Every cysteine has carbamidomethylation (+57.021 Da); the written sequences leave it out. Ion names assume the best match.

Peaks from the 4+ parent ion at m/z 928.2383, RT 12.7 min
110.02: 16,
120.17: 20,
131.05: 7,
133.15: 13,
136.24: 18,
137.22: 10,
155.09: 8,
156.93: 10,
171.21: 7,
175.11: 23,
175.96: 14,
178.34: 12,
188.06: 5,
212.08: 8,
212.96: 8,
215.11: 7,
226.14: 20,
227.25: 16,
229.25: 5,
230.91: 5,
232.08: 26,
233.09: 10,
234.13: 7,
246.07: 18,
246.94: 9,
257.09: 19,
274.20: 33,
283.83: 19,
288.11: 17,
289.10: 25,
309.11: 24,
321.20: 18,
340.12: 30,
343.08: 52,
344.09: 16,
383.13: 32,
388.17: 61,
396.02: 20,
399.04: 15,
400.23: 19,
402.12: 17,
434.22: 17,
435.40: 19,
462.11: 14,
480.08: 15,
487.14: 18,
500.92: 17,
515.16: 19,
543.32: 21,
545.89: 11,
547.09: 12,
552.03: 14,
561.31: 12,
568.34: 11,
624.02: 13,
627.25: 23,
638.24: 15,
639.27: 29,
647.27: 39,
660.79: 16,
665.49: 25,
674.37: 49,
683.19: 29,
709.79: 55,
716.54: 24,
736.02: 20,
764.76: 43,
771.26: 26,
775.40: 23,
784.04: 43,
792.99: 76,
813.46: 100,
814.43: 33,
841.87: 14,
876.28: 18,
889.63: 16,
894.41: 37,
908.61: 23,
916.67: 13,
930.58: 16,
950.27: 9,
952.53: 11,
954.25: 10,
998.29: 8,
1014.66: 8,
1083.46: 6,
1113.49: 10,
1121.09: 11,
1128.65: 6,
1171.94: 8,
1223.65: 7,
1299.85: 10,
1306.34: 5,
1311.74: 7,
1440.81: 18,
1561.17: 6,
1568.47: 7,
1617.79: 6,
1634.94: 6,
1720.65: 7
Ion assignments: {"175.11": "y1", "232.08": "y2", "388.17": "y4", "487.14": "y5", "716.54": "y7", "813.46": "y8", "1014.66": "y10", "1113.49": "y11", "736.02": "y14++", "1720.65": "y32++", "383.13": "b3", "647.27": "b11++", "683.19": "b12++", "764.76": "b13++", "792.99": "b14++", "660.79": "b18+++", "709.79": "b19+++", "1121.09": "b20++", "215.11": "y2-NH3", "120.17": "immonium F", "814.43": "y8 isotope"}
Sequence: RLITKPQNLNDAYGPPSNFLEIDVSNPQTVGVGR (confidence 0.99)
PTMs: none; Chemical formula: C163H261N47O52; Monoisotopic mass: 3708.9224 Da; Share of listed intensity explained: 35%; Cleavages seen: 17 of 33; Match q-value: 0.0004

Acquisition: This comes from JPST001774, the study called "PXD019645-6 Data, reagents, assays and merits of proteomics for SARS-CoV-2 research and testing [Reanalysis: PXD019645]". Peptides were produced with trypsin as the protease. The spectra were recorded on Orbitrap Fusion Lumos. Expect fragment mass errors of up to 0.5 m/z.